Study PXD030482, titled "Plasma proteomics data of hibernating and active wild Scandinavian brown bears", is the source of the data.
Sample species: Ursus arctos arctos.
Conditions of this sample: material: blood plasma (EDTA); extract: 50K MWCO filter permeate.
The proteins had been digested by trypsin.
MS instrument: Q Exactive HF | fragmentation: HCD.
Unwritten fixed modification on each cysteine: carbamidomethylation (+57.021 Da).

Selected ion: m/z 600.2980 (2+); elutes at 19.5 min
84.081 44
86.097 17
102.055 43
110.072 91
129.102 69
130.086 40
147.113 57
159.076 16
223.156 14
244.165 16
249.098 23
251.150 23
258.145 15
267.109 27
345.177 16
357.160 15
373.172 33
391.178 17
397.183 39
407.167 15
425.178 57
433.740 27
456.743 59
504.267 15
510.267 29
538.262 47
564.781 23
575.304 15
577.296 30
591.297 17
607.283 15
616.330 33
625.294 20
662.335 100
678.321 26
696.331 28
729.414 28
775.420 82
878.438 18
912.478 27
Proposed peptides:
* ASEHLSALS[Formyl]EK | probable
Mods: formylation on S9 | Chemical formula: C50H82N14O20 | Theoretical neutral mass: 1198.5830 Da | Mass error: -1.3 ppm | Intensity explained: 86% | Bonds covered: 9 of 10 | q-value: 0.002 | From protein: Apolipoprotein A-I (APOA1, A0A452S0P0) | Residues: 219-229 | Measured neutral mass: 1198.581 Da
Fragment assignments:
mz,ion
84.081,immonium K-NH3
86.097,immonium L/I
102.055,immonium E
110.072,immonium H
129.102,y1-H2O
130.086,y1-NH3
147.113,y1
159.076,b2
223.156,int(HL-CO)
249.098,int(EH-H2O)
251.150,int(HL)
258.145,y2-H2O
267.109,int(EH)
373.172,y3-H2O
391.178,y3
397.183,a4
407.167,b4-H2O
425.178,b4
456.743,y8 2+
504.267,y4
510.267,a5
538.262,b5
564.781,y10 2+
575.304,y5
591.297,precursor-H2O 2+
607.283,b6-H2O
625.294,b6
662.335,y6
678.321,b7-H2O
696.331,b7
775.420,y7
912.478,y8